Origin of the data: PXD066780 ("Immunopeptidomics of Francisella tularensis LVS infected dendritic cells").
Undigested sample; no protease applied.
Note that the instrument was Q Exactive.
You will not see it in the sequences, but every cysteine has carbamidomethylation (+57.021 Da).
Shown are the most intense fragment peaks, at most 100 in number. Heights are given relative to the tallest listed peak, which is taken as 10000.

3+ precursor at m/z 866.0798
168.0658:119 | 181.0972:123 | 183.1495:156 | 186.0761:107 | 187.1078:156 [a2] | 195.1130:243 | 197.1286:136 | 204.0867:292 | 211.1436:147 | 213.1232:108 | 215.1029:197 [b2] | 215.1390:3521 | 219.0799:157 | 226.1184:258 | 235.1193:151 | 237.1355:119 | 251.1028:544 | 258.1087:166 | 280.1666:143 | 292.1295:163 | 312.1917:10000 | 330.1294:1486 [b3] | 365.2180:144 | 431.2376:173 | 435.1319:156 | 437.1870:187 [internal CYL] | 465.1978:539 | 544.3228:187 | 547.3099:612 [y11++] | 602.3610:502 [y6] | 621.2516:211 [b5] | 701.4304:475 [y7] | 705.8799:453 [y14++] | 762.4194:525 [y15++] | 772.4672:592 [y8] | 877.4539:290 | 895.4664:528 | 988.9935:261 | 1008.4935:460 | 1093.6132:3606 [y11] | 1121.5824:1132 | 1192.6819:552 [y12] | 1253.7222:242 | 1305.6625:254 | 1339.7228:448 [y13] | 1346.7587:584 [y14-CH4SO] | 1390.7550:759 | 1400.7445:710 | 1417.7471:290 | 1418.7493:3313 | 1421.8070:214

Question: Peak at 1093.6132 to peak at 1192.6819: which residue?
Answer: They sit 99.0687 apart, and that matches valine (V) (residue mass 99.0684).

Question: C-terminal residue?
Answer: G, that is, glycine.

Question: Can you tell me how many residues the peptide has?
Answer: It contains 23 residues.

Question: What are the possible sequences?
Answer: VDDYQECYLAM[Oxidation]VPSHAVVARTVG
Estimated probability: 0.99

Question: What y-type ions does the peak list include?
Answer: y6, y7, y8, y11, y12, y13, y14 and y15.

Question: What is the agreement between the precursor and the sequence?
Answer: Calculated m/z 866.0772 implies an error of +3.0 ppm.

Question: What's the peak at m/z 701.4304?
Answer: That's y7 at m/z 701.4304, in other words the last 7 residues (VVARTVG), charge 1+.

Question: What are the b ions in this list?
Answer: b2, b3 and b5.